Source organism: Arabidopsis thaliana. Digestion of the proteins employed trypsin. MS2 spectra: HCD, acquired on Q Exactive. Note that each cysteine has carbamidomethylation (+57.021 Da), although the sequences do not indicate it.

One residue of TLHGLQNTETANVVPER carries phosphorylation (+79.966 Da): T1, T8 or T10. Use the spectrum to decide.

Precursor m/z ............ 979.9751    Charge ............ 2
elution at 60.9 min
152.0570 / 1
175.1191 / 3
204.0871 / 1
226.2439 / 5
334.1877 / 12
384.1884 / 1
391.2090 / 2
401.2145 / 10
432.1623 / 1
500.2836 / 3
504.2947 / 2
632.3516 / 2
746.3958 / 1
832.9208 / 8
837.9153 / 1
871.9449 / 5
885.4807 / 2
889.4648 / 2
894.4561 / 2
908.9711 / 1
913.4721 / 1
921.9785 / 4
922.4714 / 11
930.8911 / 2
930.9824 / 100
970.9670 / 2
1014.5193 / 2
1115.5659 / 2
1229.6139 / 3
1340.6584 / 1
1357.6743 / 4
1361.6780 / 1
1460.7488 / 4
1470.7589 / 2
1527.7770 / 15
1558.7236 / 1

The modification is assigned to T1: T(ph)LHGLQNTETANVVPER. The ions y15(2+) at 832.9208, y12 at 1357.6743 and y14 at 1527.7770 fit T1 and not T8. Take y15(2+) at 832.9208, y12 at 1357.6743 and y14 at 1527.7770: this evidence fits T1 and not T10.

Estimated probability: 99%
Assignments: 175.1191 (y1), 401.2145 (y3), 500.2836 (y4), 885.4807 (y8), 1014.5193 (y9), 1115.5659 (y10), 1229.6139 (y11), 1357.6743 (y12), 1470.7589 (y13), 1527.7770 (y14), 832.9208 (y15(2+)), 889.4648 (y16(2+)), 432.1623 (b3), 1558.7236 (b14), 384.1884 (y3-17), 334.1877 (b3-98), 391.2090 (b4-98), 504.2947 (b5-98), 632.3516 (b6-98), 746.3958 (b7-98), 1361.6780 (b13-98), 1460.7488 (b14-98), 930.9824 (prec-98(2+)), 970.9670 (prec-18(2+))